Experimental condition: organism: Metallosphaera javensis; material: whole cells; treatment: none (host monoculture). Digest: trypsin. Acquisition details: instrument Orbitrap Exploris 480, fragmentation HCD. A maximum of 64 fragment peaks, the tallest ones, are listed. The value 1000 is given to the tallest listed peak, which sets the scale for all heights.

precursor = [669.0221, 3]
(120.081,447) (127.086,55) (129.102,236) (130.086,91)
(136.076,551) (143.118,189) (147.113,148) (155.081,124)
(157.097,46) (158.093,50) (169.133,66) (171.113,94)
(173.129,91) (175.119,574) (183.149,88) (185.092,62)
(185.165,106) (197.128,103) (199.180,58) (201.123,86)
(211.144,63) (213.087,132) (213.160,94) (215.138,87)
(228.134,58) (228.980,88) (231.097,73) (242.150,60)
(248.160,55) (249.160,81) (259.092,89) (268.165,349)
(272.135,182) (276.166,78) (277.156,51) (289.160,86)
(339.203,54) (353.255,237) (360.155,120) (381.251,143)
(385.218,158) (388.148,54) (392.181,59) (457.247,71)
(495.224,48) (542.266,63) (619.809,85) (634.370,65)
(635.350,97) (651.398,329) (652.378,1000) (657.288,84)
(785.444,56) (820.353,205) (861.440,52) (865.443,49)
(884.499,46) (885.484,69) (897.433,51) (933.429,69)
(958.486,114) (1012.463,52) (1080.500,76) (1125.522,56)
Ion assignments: imm. Y = 136.08; y1-H2O = 129.10; y1 = 147.11; y9 = 958.49; y1-NH3 = 130.09; b7 = 785.44; y8 = 861.44; b8 = 884.50
Possible identities: {"KN(+0.98)VVLETVYPSLVDNADK": 0.50, "another sequence or form": 0.50}